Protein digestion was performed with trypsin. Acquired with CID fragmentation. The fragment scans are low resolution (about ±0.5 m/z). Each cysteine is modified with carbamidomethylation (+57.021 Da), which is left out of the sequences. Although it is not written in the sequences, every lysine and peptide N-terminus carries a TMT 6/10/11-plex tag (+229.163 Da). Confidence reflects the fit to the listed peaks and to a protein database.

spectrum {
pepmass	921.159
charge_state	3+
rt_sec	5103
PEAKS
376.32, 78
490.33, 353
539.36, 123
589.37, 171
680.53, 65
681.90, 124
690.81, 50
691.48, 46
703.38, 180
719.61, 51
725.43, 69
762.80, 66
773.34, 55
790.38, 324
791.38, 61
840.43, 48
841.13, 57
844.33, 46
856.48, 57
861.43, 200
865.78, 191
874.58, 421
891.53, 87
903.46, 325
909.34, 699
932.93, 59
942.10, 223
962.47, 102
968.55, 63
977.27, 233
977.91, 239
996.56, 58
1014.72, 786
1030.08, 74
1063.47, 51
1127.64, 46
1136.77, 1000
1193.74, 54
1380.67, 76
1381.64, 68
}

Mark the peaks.
376.32 = y1 | 490.33 = y2 | 539.36 = b3 | 589.37 = y3 | 681.90 = b12-H2O(2+) | 690.81 = b12(2+) | 691.48 = y12(2+) | 703.38 = y4 | 719.61 = b13(2+) | 725.43 = b5 | 762.80 = b14(2+) | 773.34 = y5-NH3 | 790.38 = y5 | 791.38 = y5 iso1 | 840.43 = b6 | 841.13 = b16-H2O(2+) | 844.33 = y6-NH3 | 861.43 = y6 | 865.78 = y16-H2O(2+) or y16-NH3(2+) | 874.58 = y16(2+) | 891.53 = b17-H2O(2+) | 942.10 = b18-H2O(2+) | 962.47 = y7 | 977.91 = b19-H2O(2+) or b19-NH3(2+) | 996.56 = b8-H2O | 1014.72 = b8 | 1030.08 = b20(2+) | 1063.47 = y8 | 1127.64 = b22-H2O(2+) | 1136.77 = b22(2+) | 1193.74 = b23(2+) | 1380.67 = b12

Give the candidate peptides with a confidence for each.
LPVSVDSSPPTAGSSSTTASNVNK
How sure: 99%

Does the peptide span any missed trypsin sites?
It has none.

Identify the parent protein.
Girdin (Ccdc88a, Q5SNZ0), residues 1833 to 1856 (shared; other genes: 1).